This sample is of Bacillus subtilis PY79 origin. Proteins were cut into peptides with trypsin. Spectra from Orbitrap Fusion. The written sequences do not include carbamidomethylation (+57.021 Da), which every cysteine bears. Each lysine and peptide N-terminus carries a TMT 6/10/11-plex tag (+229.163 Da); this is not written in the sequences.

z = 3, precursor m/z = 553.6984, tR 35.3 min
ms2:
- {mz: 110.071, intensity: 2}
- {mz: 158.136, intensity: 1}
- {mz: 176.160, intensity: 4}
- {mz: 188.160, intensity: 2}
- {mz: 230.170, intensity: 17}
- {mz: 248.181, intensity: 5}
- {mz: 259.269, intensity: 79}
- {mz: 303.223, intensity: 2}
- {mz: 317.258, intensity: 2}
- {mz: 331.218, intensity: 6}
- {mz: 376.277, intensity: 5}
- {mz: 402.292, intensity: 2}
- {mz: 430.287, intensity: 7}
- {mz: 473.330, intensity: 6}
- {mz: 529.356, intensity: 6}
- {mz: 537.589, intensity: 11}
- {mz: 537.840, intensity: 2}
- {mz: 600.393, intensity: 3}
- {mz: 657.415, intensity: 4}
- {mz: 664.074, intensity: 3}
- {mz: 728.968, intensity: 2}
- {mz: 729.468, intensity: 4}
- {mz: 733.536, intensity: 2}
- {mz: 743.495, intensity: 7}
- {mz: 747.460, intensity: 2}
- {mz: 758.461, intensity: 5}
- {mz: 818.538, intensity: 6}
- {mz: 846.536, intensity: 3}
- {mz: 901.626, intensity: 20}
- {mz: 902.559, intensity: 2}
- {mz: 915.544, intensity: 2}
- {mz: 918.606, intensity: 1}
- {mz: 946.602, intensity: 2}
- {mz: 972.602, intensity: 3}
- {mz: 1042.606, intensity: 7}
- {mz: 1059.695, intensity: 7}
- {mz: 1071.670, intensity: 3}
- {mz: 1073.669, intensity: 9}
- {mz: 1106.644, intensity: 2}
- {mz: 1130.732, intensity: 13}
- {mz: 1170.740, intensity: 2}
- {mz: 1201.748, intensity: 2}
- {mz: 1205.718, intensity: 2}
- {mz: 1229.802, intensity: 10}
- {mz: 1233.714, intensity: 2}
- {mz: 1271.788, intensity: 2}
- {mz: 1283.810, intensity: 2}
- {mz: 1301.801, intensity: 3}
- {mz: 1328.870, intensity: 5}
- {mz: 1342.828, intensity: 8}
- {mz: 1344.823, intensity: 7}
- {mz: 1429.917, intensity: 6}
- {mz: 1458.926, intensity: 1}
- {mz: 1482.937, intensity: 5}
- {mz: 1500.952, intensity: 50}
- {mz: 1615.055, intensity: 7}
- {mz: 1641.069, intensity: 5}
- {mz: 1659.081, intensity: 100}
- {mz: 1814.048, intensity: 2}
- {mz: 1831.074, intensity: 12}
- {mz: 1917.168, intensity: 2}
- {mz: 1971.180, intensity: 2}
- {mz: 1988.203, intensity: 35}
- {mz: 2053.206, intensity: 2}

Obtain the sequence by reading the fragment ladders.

The precursor sits at m/z 553.6984 with charge 3+, so the neutral mass is 1658.073 Da.

y ladder as read from the C-terminus, with water plus a proton (19.018) as the base:
y1 376.277: +357.259 = K(+229.16)
y2 733.536: +357.259 = K(+229.16)
y4 901.626: +168.090 = a gap that fits A + P (order open)
y6 1059.695: +158.069 = a gap that fits A + S, or G + T (order open)
y7 1130.732: +71.037 = A
y8 1229.802: +99.070 = V
y9 1328.870: +99.068 = V
Subtracting the last y ion from MH+: 330.21 = T with the terminal +229.16

b series from the N-terminal end, starting value H+ (1.007):
b1 331.218: +330.211 = T with the terminal +229.16
b2 430.287: +99.069 = V
b3 529.356: +99.069 = V
b4 600.393: +71.037 = A
b5 657.415: +57.022 = G
b6 758.461: +101.046 = T
b ion 1283.810: +525.349 = an unresolved gap
MH+ less water exceeds the last b ion by 357.26, corresponding to K(+229.16)

The steps fix TVVAGT(168.090 Da)KK, where a mass stands for residues that they leave open.

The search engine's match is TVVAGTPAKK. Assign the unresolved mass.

PA weighs 168.090, for the gap of 168.090.
Peptide mass: 1658.070 Da (calculated).

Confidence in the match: 99%
Ions assigned: 230.17 is cleaved tag; 303.22 is a1; 331.22 is b1; 376.28 is y1; 402.29 is a2; 430.29 is b2; 529.36 is b3; 600.39 is b4; 657.42 is b5; 733.54 is y2; 758.46 is b6; 901.63 is y4; 1059.70 is y6; 1130.73 is y7; 1229.80 is y8; 1283.81 is b9; 1328.87 is y9; 1659.08 is parent